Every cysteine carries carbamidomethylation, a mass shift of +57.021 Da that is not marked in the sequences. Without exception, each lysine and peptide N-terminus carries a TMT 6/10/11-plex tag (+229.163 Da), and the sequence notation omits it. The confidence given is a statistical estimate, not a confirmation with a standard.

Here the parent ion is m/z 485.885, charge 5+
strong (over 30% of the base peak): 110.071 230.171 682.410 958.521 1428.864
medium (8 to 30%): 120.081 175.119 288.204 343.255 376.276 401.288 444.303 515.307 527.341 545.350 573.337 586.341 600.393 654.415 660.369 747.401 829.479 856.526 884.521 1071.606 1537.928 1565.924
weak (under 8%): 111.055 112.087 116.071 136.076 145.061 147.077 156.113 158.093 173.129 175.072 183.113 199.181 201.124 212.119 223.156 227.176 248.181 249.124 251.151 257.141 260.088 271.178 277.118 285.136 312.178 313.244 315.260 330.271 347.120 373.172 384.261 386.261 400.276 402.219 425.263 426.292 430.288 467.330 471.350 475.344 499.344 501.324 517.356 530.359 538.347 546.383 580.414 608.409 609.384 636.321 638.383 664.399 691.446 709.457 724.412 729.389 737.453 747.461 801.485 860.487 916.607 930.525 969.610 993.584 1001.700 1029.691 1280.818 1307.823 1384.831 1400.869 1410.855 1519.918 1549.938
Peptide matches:
  ITTHFELKHLSSGDLLR (99%)
Modifications: only the fixed ones; Elemental formula: C104[13C]8H183N27[15N]2O30; Explained intensity: 80%; Backbone bonds with an ion: 15 of 16; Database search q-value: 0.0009; Organism: Homo sapiens; Order not fixed by the main ion series: G13-D14
Ions assigned: 110.071 is imm H; 1428.864 is b8; 230.171 is whole tag; 682.410 is b4; 958.521 is b6; 120.081 is imm F; 747.401 is y7; 175.119 is y1; 401.288 is y3; 545.350 is b3; 1537.928 is a9; 660.369 is y6; 654.415 is a4; 444.303 is b2; 829.479 is b5; 1565.924 is b9; 343.255 is b1; 573.337 is y5; 527.341 is b3-H2O; 288.204 is y2; 600.393 is int(ELK); 1071.606 is b7; 747.461 is int(FELK); 664.399 is b4-H2O; 271.178 is y2-NH3; 315.260 is a1; 260.088 is int(SGD); 1400.869 is a8; 277.118 is int(FE); 930.525 is a6; 285.136 is int(HF); 158.093 is y1-NH3; 860.487 is y8; 471.350 is int(LK); 517.356 is a3; 426.292 is b2-H2O; 1410.855 is b8-H2O; 249.124 is int(FE-CO); 201.124 is int(LS); 729.389 is y7-H2O; 347.120 is int(SSGD); 801.485 is a5; 737.453 is int(ELKH); 257.141 is int(HF-CO); 199.181 is int(LL-CO); 112.087 is imm R-NH3; 251.151 is int(HL); 373.172 is int(SGDL); 173.129 is int(LS-CO); 223.156 is int(HL-CO); 384.261 is y3-NH3; 183.113 is int(LS-H2O); 608.409 is int(LKH); 175.072 is int(SS); 145.061 is int(SG); 227.176 is int(LL); 147.077 is int(SS-CO)

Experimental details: The sample was sourced from Homo sapiens. Recorded for this sample: strain: iPSC line with NKX2-1 GFP and SFTPC tdTomato reporters; material: iPSC-derived alveolar epithelial type 2 cells; genotype: doxycycline-inducible KRAS G12D in AAVS1; extract: whole proteome; tmt mix: doxycycline vs vehicle. Proteolysis was carried out with trypsin. Run on Q Exactive HF-X. Note that fragments of known charge are reported as if singly charged.